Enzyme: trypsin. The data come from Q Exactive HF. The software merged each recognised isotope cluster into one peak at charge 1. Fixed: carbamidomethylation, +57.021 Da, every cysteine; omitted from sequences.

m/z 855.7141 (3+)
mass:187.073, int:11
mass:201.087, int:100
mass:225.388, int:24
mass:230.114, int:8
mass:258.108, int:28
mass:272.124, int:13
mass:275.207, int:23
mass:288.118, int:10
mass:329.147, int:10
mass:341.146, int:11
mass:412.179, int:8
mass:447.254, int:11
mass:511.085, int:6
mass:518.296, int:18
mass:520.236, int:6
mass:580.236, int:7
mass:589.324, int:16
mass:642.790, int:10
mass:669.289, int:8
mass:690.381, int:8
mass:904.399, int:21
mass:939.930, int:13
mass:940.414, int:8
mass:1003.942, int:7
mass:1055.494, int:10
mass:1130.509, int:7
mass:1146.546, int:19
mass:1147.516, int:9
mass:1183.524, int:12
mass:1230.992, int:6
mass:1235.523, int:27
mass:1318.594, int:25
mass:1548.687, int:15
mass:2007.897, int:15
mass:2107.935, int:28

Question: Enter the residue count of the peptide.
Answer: Number of residues: 27.

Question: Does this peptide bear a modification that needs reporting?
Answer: No.

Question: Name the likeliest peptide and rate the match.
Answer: AEAGETGAATSATEGDNNNNTAAGDKK, 99%

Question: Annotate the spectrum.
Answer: 187.073 [int(GE)], 201.087 [b(2)], 230.114 [int(TGA)], 258.108 [int(EAG)], 272.124 [b(3)], 275.207 [y(2)], 288.118 [int(GET)], 329.147 [b(4)], 447.254 [y(4)], 518.296 [y(5)], 589.324 [y(6)], 669.289 [b(8)-H2O], 690.381 [y(7)], 904.399 [y(18)^2], 939.930 [y(19)^2], 1003.942 [y(21)^2], 1146.546 [y(11)], 1147.516 [y(24)^2], 1318.594 [y(13)], 1548.687 [y(15)], 2107.935 [y(22)]

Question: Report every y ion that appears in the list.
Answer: y2, y4, y5, y6, y7, y11, y13, y15, y18, y19, y21, y22 and y24.

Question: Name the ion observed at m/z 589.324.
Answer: m/z: 589.324 | Ion: y(6) | Description: the last 6 residues (AAGDKK), charge 1+

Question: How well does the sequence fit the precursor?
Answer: Error in ppm: -0.7 (calculated m/z 855.7147).

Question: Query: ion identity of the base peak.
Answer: For m/z 201.087, the assignment is b(2): the first 2 residues (AE), charge 1+.